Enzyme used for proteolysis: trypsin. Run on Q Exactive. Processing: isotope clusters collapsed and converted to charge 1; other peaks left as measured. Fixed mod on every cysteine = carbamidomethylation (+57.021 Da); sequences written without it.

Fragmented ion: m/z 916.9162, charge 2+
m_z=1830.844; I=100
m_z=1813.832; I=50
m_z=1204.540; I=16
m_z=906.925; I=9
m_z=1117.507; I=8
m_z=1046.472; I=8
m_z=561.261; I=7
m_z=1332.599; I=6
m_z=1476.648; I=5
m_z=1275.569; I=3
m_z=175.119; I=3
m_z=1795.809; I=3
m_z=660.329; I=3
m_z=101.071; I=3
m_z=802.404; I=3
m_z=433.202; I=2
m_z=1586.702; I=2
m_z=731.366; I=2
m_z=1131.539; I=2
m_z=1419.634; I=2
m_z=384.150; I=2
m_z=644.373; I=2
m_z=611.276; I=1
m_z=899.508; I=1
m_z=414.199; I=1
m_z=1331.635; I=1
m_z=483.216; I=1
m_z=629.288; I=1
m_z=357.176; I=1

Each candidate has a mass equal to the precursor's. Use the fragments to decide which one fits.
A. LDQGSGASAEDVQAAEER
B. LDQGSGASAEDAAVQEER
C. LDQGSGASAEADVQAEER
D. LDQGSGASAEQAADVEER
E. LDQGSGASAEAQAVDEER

Candidate B.

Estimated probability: 99%
Peak assignments: 1204.54 is y11, 1117.51 is y10, 1046.47 is y9, 561.26 is y4, 1332.60 is y13, 1476.65 is y15, 1275.57 is y12, 175.12 is y1, 660.33 is y5, 101.07 is imm. Q, 802.40 is y7, 433.20 is y3, 1586.70 is y16-H2O, 731.37 is y6, 1419.63 is y14, 611.28 is b7-H2O, 414.20 is b4, 483.22 is b5-H2O, 629.29 is b7, 357.18 is b3